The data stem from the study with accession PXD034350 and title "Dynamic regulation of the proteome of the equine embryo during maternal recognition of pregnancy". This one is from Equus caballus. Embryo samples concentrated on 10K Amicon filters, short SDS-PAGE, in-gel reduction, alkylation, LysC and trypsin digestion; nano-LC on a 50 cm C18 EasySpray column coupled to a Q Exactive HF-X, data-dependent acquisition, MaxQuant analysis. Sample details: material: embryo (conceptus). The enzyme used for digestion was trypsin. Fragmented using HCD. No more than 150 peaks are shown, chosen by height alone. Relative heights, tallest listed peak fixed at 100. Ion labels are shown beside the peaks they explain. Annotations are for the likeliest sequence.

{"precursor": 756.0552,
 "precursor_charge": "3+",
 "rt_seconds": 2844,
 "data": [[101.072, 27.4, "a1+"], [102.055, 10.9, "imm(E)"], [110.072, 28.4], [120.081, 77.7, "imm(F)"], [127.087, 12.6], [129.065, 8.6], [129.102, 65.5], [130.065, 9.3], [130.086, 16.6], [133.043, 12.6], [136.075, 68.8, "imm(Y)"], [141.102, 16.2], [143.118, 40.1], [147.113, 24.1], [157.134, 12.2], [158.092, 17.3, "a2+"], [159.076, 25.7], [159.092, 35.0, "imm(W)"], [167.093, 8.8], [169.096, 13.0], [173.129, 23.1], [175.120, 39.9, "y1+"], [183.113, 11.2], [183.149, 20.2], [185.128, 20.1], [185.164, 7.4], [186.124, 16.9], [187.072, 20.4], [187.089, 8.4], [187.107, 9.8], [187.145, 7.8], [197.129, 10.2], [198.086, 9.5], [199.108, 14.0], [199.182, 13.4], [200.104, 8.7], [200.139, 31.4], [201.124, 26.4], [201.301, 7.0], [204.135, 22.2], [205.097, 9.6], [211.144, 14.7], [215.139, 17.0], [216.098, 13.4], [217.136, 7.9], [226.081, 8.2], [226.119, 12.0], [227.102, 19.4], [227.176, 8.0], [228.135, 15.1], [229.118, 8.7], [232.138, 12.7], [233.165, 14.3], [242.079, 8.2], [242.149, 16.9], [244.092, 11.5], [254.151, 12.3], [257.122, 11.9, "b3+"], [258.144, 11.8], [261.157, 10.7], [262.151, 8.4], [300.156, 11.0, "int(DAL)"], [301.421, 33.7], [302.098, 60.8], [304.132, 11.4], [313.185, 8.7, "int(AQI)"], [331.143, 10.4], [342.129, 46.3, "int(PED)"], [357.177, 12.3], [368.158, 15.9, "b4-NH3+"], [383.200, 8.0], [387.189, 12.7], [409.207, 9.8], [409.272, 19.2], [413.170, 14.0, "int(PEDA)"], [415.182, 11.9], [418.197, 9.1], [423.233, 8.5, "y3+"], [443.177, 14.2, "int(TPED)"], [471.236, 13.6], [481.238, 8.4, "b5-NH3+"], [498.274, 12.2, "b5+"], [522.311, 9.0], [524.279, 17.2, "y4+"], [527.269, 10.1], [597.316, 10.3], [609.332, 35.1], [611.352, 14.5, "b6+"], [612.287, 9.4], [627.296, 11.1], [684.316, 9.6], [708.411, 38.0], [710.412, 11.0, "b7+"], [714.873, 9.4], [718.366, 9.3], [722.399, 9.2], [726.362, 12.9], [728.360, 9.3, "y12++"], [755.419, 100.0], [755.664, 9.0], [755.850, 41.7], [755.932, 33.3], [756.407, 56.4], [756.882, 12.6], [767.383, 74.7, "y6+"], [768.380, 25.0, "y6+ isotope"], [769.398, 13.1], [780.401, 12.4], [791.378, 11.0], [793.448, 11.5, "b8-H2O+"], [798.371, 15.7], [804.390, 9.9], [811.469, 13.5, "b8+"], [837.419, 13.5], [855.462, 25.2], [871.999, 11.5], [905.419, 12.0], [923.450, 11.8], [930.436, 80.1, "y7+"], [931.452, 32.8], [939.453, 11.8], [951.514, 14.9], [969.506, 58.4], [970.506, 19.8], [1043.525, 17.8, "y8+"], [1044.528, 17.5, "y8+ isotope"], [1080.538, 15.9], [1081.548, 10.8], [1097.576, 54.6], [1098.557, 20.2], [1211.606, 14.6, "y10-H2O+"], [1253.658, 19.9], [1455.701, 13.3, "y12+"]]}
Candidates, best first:
  QGAQIIVTPEDALYGWTFTR (confidence 0.99)
Mods: none | Calculated mass: 2265.1430 Da | Share of listed intensity explained: 29% | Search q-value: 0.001
Apparently also in the isolation window: DADIQNFVSFISR (2+, m/z 756.38): b2+ 187.07, y2+ 262.15, b3+ 302.10, b4+ 415.18, y5+ 609.33, y9+ 1097.58